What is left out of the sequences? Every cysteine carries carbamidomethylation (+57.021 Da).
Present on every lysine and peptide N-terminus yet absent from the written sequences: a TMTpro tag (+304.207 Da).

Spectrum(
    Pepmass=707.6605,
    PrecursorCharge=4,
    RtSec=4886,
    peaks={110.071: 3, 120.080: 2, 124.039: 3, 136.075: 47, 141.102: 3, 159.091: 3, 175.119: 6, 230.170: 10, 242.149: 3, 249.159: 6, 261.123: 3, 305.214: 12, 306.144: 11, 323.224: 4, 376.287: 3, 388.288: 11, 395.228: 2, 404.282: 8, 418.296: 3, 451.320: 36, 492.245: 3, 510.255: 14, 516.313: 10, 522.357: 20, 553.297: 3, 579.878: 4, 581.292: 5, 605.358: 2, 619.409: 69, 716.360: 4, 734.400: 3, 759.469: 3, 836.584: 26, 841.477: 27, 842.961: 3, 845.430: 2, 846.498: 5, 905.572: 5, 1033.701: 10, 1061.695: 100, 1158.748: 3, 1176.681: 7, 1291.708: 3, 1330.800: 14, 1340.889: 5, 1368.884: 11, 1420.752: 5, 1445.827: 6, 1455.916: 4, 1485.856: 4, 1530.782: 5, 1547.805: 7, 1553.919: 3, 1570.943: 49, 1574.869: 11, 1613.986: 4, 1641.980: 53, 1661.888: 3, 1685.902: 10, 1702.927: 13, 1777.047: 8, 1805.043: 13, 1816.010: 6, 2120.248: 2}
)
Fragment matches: y1 +K at 451.320, y2 +A at 522.357, y3 +P at 619.409, b1 +V at 404.282, b2 +K at 836.584, b4 +PQ at 1061.695, b5 +P at 1158.748, b5 2+ at 579.878, b7 +PL at 1368.884, b8 +S at 1455.916, b9 +D at 1570.943, b10 +A at 1641.980, b11 +Y at 1805.043, y5-CH4SO at 759.469, y6-CH4SO at 846.498, y14-CH4SO at 1702.927, b9-NH3 at 1553.919, a1 at 376.287, a4 at 1033.701, a7 at 1340.889, a10 at 1613.986, a11 at 1777.047, PPLS internal at 395.228, PPLSD internal at 510.255, PPLSDA internal at 581.292, Y immonium at 136.075, intact tag at 305.214
Rank 1: VKPQPPLSDAYLSGM[Oxidation]PAK
ID confidence: firm
Molecular formula: C110[13C]21H214N24[15N]6O35S | Theoretical neutral mass: 2826.6135 Da | Error: -0.2 ppm | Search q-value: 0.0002 | Order not shown by the fragments: P3-Q4, P6-L7, L12-M15

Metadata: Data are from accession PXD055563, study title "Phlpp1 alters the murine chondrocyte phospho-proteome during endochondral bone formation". Source organism: Mus musculus. Sample details: material: chondrocytes; extract: total protein (unenriched); fraction: 04. Digestion of the proteins employed trypsin. Data acquired on Orbitrap Fusion Lumos.